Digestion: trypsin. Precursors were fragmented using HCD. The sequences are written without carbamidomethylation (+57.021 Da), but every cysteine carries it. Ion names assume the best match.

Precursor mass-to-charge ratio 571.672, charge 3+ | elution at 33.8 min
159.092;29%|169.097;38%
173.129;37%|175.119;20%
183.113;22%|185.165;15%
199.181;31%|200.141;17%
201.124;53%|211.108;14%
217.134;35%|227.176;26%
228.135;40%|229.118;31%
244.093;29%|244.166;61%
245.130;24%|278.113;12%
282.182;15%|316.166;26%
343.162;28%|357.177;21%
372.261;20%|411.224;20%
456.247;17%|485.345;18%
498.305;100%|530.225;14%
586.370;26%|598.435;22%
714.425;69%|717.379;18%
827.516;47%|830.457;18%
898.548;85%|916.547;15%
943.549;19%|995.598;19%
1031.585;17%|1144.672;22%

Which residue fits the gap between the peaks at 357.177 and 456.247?
The residue matching the gap of 99.070 is valine (V), residue mass 99.068.

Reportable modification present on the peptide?
No modifications to list.

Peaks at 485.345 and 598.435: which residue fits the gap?
It works out to 113.090, which fits leucine or isoleucine (L/I) (residue mass 113.084).

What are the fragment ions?
y2 +PK (244.166) | y3 +K (372.261) | y4 +I (485.345) | y5 +I (598.435) | y9 (1031.585) | y10 +L (1144.672) | b2 +IN (228.135) | b3 +E (357.177) | b4 +V (456.247) | b2-NH3 (211.108) | a2 (200.141) | internal-NEV (343.162)

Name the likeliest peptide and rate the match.
INEVILDNGFIIKPK (99%)

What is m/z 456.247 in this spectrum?
m/z 456.247 is b4: the first 4 residues (INEV), charge 1+.

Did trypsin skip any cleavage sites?
Count: 0.